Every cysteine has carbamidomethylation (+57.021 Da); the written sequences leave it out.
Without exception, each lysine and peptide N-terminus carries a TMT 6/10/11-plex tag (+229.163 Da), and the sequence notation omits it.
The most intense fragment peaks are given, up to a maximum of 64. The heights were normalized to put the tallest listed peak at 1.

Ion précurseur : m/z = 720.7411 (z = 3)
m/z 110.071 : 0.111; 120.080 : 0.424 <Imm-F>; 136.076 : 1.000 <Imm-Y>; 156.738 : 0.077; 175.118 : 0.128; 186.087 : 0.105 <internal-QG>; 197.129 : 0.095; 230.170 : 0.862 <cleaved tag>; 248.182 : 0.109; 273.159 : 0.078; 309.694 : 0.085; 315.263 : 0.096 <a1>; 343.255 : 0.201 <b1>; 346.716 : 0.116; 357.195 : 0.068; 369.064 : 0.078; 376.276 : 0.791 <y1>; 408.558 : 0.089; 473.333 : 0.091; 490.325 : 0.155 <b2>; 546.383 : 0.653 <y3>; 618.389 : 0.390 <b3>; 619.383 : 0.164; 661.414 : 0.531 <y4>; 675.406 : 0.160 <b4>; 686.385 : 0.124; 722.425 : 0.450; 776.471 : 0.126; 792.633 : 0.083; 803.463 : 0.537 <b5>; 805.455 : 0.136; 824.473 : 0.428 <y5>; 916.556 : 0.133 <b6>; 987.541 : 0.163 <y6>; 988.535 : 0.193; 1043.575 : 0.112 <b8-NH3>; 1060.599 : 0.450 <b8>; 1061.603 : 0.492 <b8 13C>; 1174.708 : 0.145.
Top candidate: LFQGQLSGLYYDGLK (0.99)
Modifications: only the fixed ones; Elemental formula: C96[13C]8H160N20[15N]2O27; Theoretical neutral mass: 2159.2032 Da; Error: -0.8 ppm; Matched intensity: 75%; Bonds covered: 12 of 14; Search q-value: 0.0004; Protein: Neurexin-3 (NRXN3, Q9Y4C0); Residues: 1228-1242; Precursor neutral mass: 2159.201 Da

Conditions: The sample under study is from Homo sapiens. Recorded for this sample: material: vitreous humor. Digestion enzyme: trypsin. Instrument and fragmentation method: Orbitrap Exploris 480, HCD.